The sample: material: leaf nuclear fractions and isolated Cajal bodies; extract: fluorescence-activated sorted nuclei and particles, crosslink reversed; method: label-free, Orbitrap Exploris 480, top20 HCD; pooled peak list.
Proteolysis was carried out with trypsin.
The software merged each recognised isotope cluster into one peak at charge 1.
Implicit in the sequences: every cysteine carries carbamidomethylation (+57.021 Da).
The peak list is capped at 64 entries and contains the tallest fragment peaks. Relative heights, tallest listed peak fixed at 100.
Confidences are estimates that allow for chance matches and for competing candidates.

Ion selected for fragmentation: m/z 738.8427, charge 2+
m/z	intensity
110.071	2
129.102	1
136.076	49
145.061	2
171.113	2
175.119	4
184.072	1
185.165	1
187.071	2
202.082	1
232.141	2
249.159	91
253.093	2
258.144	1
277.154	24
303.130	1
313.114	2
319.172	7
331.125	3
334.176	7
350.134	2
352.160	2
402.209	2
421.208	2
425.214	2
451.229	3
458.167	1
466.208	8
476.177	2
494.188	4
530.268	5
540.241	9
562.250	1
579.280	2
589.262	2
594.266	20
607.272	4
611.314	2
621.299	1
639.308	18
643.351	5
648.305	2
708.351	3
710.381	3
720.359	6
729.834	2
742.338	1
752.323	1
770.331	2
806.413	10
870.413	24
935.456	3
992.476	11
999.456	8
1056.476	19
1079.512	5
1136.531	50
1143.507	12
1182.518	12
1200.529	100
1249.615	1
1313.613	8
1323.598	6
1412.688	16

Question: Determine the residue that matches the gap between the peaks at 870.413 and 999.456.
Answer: With a residue mass of 129.043, glutamate (E) matches the gap of 129.043.

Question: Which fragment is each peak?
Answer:
ion	m/z
y_11	1200.529
a_2	249.159
y_11-CH4SO	1136.531
immonium Y	136.076
y_7	870.413
b_2	277.154
y_5	594.266
y_9	1056.476
y_11-H2O	1182.518
y_10	1143.507
y_9-CH4SO	992.476
y_7-CH4SO	806.413
y_8	999.456
y_4	466.208
y_12	1313.613
b_3	334.176
y_3	319.172
y_5-CH4SO	530.268
y_10-CH4SO	1079.512
y_6-CH4SO	643.351
b_6	607.272
y_1	175.119
internal-GSGE	331.125
y_8-CH4SO	935.456
b_6-H2O	589.262
y_2	232.141
internal-GE	187.071
a_6	579.280
b_7	770.331
y_12-H2O++	648.305
b_4	421.208
parent-H2O++	729.834
internal-GS	145.061
internal-IG	171.113
y_4-CH4SO	402.209
internal-GEY	350.134
internal-IGS	258.144
b_7-H2O	752.323
internal-GSG-H2O	184.072
a_7	742.338
internal-GSG	202.082
y_12-CH4SO	1249.615

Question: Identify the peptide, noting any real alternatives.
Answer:
1. YIGSGEYIQM[Oxidation]SGR	near certain, 99%